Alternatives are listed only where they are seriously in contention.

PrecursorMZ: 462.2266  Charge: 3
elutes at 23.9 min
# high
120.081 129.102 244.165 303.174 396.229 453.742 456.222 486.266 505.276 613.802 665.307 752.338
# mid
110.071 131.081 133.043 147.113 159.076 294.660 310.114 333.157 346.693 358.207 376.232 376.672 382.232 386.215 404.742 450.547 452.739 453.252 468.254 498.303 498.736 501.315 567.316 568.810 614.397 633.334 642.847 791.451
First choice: GTKAQFSC(cam)FNPK, 99%
Chemical formula: C61H93N17O18S; Bond coverage: 8 of 11; Neutral mass: 1383.658 Da
Peak identities: 120.081 (immonium F) | 129.102 (y(1)-H2O) | 131.081 (a(2)) | 133.043 (immonium C(cam)) | 147.113 (y(1)) | 159.076 (b(2)) | 244.165 (y(2)) | 333.157 (y(5)(2+)) | 358.207 (b(4)) | 376.672 (y(6)(2+)) | 456.222 (precursor-H2O(3+)) | 468.254 (b(5)-H2O) | 486.266 (b(5)) | 505.276 (y(4)) | 613.802 (y(10)(2+)) | 633.334 (b(6)) | 665.307 (y(5)) | 752.338 (y(6))

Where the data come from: Recorded for this sample: run type: standard. Fragmentation was carried out by HCD. The sample consists of synthetic peptides.